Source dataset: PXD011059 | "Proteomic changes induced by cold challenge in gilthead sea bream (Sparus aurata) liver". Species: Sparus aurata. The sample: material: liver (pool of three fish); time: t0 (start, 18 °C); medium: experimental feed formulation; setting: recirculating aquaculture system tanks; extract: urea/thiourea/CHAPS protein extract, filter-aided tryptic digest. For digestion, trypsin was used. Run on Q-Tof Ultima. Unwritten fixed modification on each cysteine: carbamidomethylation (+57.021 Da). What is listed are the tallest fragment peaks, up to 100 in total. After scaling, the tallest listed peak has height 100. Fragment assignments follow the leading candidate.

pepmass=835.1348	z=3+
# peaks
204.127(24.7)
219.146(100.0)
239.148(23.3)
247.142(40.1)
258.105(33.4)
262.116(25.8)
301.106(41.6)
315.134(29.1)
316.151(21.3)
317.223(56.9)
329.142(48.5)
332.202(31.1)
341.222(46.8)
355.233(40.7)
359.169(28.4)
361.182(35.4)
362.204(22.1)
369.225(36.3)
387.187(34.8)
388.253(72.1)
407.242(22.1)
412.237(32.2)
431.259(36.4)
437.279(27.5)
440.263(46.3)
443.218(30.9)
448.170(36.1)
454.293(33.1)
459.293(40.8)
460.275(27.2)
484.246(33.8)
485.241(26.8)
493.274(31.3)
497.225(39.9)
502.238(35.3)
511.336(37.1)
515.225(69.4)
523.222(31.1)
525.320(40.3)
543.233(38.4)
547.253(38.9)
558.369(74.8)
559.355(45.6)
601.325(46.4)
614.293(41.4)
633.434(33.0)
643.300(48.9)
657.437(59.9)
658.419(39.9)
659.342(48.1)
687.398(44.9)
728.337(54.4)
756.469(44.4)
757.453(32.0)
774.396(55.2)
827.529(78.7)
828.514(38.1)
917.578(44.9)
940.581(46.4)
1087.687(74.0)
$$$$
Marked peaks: {"204.127": "y2", "219.146": "a2", "247.142": "b2", "317.223": "y3", "329.142": "internal QEA", "332.202": "internal FLA", "341.222": "internal VVAA", "355.233": "internal VAAL", "361.182": "b3", "388.253": "y4", "431.259": "internal FLAV", "459.293": "y5", "515.225": "internal QEAW", "547.253": "b5", "558.369": "y6", "657.437": "y7", "756.469": "y8", "774.396": "b7", "827.529": "y9", "1087.687": "y11"}
Top candidate: VFNADVQEAWQKFLAVVVAALGK (secure, 99%)
PTMs: none; Molecular formula: C118H183N29O31; Theoretical neutral mass: 2502.3635 Da; Precursor mass error: +7.6 ppm; Matched intensity: 43%; Bond coverage: 13 of 22; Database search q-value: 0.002; Source protein: Ba1 globin, like (HBE1, A0A671UM87); Observed mass: 2502.383 Da; Stretches of unproven order: V1-F2, A4-D5, V6-Q7, E8-K12, F13-L14, G22-K23